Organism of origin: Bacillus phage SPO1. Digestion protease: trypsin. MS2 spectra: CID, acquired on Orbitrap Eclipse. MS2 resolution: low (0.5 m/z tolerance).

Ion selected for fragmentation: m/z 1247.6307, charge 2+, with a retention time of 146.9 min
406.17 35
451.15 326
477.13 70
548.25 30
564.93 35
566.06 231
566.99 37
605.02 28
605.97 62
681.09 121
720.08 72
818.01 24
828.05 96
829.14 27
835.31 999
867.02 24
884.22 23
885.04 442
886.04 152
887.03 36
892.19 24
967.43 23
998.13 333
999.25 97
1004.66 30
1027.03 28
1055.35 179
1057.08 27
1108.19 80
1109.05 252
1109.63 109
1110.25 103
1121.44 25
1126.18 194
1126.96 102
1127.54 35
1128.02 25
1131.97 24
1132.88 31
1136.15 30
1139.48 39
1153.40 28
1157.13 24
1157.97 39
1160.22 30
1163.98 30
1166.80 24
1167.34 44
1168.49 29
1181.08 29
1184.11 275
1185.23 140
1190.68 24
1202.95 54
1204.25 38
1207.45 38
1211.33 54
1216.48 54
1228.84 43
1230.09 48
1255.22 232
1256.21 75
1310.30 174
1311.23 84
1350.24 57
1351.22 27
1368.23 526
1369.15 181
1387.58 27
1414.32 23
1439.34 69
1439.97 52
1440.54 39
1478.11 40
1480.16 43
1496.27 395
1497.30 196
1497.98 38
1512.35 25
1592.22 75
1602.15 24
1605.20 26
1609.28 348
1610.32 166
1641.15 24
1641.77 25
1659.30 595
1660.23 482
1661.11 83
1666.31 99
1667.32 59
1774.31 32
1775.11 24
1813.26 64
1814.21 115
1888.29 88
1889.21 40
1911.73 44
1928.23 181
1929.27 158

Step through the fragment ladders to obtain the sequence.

Given a precursor m/z of 1247.6307 and a charge of 2+, the neutral mass equals 2493.247 Da.

y series | from C-terminus | start H2O + H+ (19.018):
y1 451.15: +432.13 = K(+304.21)
y2 566.06: +114.91 = D
y3 681.09: +115.03 = D
y4 828.05: +146.96 = F
y5 885.04: +56.99 = G
y6 998.13: +113.09 = L/I
y7 1126.18: +128.05 = Q
y9 1310.30: +184.12 = a gap that may be A + L/I, or P + S (this step gives no order)
How far from the last y ion to MH+? 1183.95 = a stretch that the mass alone does not identify

Starting from a proton (1.007), the b series reads from the N-terminus:
b1 406.17: +405.16 = T with the terminal +304.21
b2 477.13: +70.96 = A
b3 605.97: +128.84 = E
b4 720.08: +114.11 = N
b5 835.31: +115.23 = D
b6 892.19: +56.88 = G
b7 1055.35: +163.16 = Y
b8 1184.11: +128.76 = E
b9 1255.22: +71.11 = A
b10 1368.23: +113.01 = L/I
b11 1496.27: +128.04 = Q

So the match is (+304.21)-TAENDGYEAIQLGFDDK(+304.21), and its mass works out to 2493.252 Da. The masses do not tell L from I, so that choice is not read from the ladders.

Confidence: confident
Marked peaks:
406.17	b1
451.15	y1
477.13	b2
566.06	y2
566.99	y2 13C
605.97	b3
681.09	y3
720.08	b4
818.01	b5-NH3
828.05	y4
829.14	y4 13C
835.31	b5
885.04	y5
886.04	y5 13C
892.19	b6
998.13	y6
999.25	y6 13C
1055.35	b7
1108.19	y7-H2O
1126.18	y7
1167.34	b8-NH3
1168.49	b8-NH3 13C
1184.11	b8
1185.23	b8 13C
1255.22	b9
1256.21	b9 13C
1310.30	y9
1311.23	y9 13C
1350.24	b10-H2O
1368.23	b10
1369.15	b10 13C
1496.27	b11
1497.30	b11 13C
1911.73	b15-NH3